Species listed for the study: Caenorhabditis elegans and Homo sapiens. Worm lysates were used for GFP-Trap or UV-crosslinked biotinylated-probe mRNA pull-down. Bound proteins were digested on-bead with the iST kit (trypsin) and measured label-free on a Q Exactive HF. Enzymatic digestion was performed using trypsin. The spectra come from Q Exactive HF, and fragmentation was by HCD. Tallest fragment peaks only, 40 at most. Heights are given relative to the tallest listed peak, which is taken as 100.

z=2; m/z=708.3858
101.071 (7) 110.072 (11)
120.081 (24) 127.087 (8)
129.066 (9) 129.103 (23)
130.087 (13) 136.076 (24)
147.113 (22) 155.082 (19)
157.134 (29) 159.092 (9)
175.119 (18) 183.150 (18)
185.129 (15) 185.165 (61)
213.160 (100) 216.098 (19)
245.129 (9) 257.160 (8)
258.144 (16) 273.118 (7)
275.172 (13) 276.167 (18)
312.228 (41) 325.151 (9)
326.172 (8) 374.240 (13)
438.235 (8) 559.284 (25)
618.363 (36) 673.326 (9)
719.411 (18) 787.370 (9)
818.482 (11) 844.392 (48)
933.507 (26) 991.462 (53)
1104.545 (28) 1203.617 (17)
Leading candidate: TNGPIDVTPFVQK
Assignment confidence: probable, 90%
Mods: none | Formula: C64H102N16O20 | Theoretical neutral mass: 1414.7456 Da | Precursor error: +8.1 ppm | Neutral mass: 1414.757 Da
Interpreted peaks:
- y1, 147.113
- y2, 275.172
- y3, 374.240
- y5, 618.363
- y6, 719.411
- y7, 818.482
- y8, 933.507
- b2, 216.098
- b3, 273.118
- y1-H2O, 129.103
- y1-NH3, 130.087
- y2-H2O, 257.160
- y2-NH3, 258.144
- a3, 245.129
- internal PID, 326.172
- immonium Q, 101.071
- immonium F, 120.081